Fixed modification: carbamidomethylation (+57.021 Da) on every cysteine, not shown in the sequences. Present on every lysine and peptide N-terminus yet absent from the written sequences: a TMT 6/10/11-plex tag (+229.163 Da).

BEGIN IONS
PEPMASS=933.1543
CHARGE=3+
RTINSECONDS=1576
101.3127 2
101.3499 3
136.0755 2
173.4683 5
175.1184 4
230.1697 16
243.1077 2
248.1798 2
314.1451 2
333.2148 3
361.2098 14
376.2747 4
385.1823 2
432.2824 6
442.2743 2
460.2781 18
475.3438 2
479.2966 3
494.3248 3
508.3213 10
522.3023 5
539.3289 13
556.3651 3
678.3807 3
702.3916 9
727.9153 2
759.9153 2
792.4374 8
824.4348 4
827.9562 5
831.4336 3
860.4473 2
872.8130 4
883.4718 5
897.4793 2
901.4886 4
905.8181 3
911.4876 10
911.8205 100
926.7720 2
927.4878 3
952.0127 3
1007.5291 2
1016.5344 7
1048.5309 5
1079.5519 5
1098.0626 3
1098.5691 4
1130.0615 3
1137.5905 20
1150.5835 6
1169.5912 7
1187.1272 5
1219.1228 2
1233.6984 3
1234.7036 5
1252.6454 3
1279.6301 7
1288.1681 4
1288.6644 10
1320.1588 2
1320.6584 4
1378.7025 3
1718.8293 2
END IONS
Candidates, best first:
1. MVPTKPM[Oxidation]CVEAFTEYPPLGR (99%)
Molecular formula: C120[13C]8H203N27[15N]2O34S3; Calculated monoisotopic mass: 2796.4418 Da; Error: -0.3 ppm; Cleavages seen: 12 of 19; Protein: Elongation factor 1-alpha (CTHT_0012210, G0S136); Protein positions: 403-422; Taxon: Chaetomium thermophilum; Neutral mass: 2796.441 Da; Stretches of unproven order: P3-K5, P6-C8, F12-T13, P17-G19
Ion assignments: 136.0755: Y immonium, 175.1184: y(1), 230.1697: cleaved tag, 333.2148: a(1), 361.2098: b(1), 432.2824: a(2), 442.2743: y(4), 460.2781: b(2), 508.3213: b(5)(2+), 522.3023: y(5)-17, 539.3289: y(5), 556.3651: int. PTK, 702.3916: y(6), 759.9153: b(9)(2+), 824.4348: b(10)(2+), 831.4336: y(7), 911.8205: parent-64(3+), 1048.5309: b(14)(2+), 1079.5519: y(9), 1130.0615: b(15)(2+), 1137.5905: y(18)-64(2+), 1150.5835: y(10), 1169.5912: y(18)(2+), 1187.1272: y(19)-64(2+), 1219.1228: y(19)(2+), 1279.6301: y(11), 1378.7025: y(12)

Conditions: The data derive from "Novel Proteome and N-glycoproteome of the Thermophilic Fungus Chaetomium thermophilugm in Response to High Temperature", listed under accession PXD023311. Sample source (organism): Thermochaetoides thermophila. Experimental condition: strain: CGMCC 3.17990; material: mycelium; medium: CCM medium; time: 3 days growth; temperature: 30, 50 and 55 °C mixed in one TMT set; fraction: 1. Proteolysis was carried out with trypsin. The fragmentation method was HCD, and the measurements were made on Q Exactive Plus.